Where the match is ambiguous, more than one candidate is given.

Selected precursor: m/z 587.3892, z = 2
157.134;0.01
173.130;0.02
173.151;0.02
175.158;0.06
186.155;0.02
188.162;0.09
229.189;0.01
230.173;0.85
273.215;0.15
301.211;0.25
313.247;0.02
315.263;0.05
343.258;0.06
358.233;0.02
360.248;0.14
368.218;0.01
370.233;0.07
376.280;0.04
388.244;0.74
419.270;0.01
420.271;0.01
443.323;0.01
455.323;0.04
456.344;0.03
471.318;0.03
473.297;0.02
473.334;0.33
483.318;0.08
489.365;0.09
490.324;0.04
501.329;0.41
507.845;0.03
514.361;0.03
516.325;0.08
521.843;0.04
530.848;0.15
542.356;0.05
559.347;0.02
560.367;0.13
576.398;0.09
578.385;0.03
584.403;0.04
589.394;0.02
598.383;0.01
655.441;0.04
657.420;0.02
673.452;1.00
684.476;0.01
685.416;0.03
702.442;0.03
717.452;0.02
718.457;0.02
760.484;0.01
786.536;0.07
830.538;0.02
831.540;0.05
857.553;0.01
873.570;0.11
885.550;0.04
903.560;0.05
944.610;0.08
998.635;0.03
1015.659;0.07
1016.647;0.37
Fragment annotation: y4 at 673.45, whole tag at 230.17, b2 at 388.24, b3 at 501.33, a3 at 473.33, b1 at 301.21, a1 at 273.22, a2 at 360.25, y6 at 873.57, y2 at 489.37, y3 at 576.40, b3-H2O at 483.32, y5 at 786.54, b2-H2O at 370.23, int(PSK(+229.16)) at 542.36, b6(2+) at 521.84, y4-H2O at 655.44, b5 at 685.42, prec-H2O(2+) at 578.39, a5 at 657.42, b4 at 598.38
Proposed peptides:
#1 (+229.16)-ASIPSK(+229.16)L [99%]
Mods: a TMT 6/10/11-plex tag on the N-terminus and a TMT 6/10/11-plex tag on K6 | Calculated mass: 1172.7535 Da | Cleavages seen: 6 of 6 | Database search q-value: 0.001 | Protein's organism: Desulfitobacterium hafniense | Neutral mass: 1172.764 Da | Residues the ladder does not order: none

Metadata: Organism(s): Desulfitobacterium hafniense DCB-2. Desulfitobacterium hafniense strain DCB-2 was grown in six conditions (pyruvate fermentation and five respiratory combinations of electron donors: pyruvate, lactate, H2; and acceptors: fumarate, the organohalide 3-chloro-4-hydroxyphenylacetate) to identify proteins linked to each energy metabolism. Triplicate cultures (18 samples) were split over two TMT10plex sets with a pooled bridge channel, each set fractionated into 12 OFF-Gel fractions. Experimental condition: strain: DCB-2; material: cells; extract: OFF-Gel peptide fraction; fraction: 12. Protease for the digest: trypsin. Acquired on Orbitrap Fusion Lumos with HCD.